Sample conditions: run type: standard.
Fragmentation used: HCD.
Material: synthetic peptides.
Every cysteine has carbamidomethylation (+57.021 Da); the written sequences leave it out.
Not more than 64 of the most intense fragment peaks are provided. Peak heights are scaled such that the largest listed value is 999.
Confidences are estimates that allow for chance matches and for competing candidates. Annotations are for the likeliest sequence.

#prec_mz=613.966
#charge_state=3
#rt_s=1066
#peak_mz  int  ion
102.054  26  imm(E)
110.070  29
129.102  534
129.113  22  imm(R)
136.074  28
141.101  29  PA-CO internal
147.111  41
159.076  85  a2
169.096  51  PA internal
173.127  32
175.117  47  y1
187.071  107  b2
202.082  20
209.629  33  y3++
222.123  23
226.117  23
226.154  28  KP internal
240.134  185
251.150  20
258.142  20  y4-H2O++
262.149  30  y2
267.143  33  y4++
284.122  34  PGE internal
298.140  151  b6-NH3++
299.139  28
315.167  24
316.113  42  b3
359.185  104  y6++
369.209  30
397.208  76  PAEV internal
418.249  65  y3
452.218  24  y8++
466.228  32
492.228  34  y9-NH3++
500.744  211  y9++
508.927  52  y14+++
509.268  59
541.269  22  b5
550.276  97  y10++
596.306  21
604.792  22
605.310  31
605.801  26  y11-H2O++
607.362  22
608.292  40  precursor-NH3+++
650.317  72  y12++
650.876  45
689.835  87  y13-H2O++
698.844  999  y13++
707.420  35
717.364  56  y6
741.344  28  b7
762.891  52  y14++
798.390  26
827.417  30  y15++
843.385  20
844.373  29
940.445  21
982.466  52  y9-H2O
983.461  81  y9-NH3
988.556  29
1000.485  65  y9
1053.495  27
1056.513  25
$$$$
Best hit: DAEKPAEVPGEPSDRSR
Chance of being right: 99%
Other contenders: nothing close
Mods: none
Chemical formula: C75H122N24O30
Calculated mass: 1838.8759 Da
Intensity explained: 67%